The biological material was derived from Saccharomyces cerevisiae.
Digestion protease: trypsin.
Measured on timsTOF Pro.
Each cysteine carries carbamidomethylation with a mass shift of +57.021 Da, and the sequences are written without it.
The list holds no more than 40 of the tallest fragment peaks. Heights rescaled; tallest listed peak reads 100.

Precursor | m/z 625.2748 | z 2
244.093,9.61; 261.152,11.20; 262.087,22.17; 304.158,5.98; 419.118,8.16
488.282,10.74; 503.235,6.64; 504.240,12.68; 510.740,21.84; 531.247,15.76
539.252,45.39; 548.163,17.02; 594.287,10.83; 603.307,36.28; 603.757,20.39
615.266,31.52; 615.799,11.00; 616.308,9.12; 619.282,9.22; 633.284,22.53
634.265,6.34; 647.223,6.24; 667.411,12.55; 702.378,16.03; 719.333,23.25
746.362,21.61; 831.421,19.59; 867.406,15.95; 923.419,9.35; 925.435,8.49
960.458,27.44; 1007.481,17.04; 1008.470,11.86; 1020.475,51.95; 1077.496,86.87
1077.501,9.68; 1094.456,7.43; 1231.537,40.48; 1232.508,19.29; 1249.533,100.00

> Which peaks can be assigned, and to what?
mz,ion
304.158,y2 +ER
488.282,y4 +AI
603.307,y5 +D
702.378,y6 +V
831.421,y7 +E
960.458,y8 +E
419.118,b3 +CEE
548.163,b4 +E
647.223,b5 +V
262.087,a2
1249.533,parent

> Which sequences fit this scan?
CEEEVDAIER
Match confidence: very likely

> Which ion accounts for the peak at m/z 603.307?
Ion y5 is the peak at m/z 603.307: the last 5 residues (DAIER), charge 1+.

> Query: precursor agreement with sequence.
theoretical_mz=625.2719; error=+4.7 ppm.